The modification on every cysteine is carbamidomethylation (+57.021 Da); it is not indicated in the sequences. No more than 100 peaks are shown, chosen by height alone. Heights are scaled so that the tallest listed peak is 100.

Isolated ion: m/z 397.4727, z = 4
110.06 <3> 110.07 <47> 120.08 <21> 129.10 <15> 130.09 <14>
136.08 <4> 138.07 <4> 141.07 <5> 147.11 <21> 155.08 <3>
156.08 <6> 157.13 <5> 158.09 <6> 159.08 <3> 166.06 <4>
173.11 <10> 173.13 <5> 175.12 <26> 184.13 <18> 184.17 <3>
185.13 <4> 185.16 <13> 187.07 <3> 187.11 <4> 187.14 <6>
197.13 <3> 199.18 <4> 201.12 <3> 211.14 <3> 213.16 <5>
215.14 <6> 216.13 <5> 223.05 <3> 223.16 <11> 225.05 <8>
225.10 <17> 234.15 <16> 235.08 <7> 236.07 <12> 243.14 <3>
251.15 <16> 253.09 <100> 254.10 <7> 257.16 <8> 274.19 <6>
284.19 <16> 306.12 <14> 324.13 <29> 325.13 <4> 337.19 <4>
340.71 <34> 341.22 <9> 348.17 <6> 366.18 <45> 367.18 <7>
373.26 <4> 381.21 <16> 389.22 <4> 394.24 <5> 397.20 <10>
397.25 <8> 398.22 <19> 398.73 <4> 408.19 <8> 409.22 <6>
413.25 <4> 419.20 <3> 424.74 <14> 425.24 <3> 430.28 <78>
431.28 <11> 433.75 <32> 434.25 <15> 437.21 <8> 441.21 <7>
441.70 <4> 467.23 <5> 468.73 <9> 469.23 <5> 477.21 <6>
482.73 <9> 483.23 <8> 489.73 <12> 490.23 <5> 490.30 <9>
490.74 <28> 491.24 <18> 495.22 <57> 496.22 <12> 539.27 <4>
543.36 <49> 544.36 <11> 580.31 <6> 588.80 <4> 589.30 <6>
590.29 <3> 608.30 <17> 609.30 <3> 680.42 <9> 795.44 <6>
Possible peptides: {"DHIELLADHLGVVR": "99%"}
Modified residues: none | Molecular formula: C70H115N21O21 | Theoretical neutral mass: 1585.8576 Da | Matched intensity: 62% | Cleavages seen: 12 of 13 | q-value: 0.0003 | Protein: PUA domain-containing protein (C11D2.7, Q8MXH7) | Protein positions: 57-70 | Species: Caenorhabditis elegans | Observed mass: 1585.862 Da
Peak labels: 110.07 -> H immonium, 157.13 -> int. LA-CO, 158.09 -> y1-NH3, 159.08 -> int. AD-CO, 175.12 -> y1, 185.13 -> int. LA, 187.07 -> int. AD, 215.14 -> int. IE-CO, 223.16 -> int. HI-CO, 225.10 -> a2, 235.08 -> b2-H2O, 243.14 -> int. IE, 251.15 -> int. HI, 253.09 -> b2, 254.10 -> b2 iso1, 257.16 -> y2-NH3, 274.19 -> y2, 324.13 -> int. ADH, 325.13 -> int. ADH iso1, 340.71 -> y6++, 341.22 -> y6++ iso1, 348.17 -> b3-H2O, 366.18 -> b3, 367.18 -> b3 iso1, 373.26 -> y3, 389.22 -> y7-H2O++, 413.25 -> y4-NH3, 424.74 -> y8-H2O++, 425.24 -> y8-H2O++ iso1, 430.28 -> y4, 431.28 -> y4 iso1, 433.75 -> y8++, 434.25 -> y8++ iso1, 437.21 -> int. LADH, 467.23 -> a4, 477.21 -> b4-H2O, 495.22 -> b4, 496.22 -> b4 iso1, 543.36 -> y5, 544.36 -> y5 iso1, 580.31 -> a5, 590.29 -> b5-H2O, 608.30 -> b5, 609.30 -> b5 iso1, 680.42 -> y6, 795.44 -> y7

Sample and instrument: Species listed for the study: Caenorhabditis elegans and Homo sapiens. Proteolysis: trypsin. The peptide ions were fragmented by HCD; the mass spectrometer was Q Exactive HF.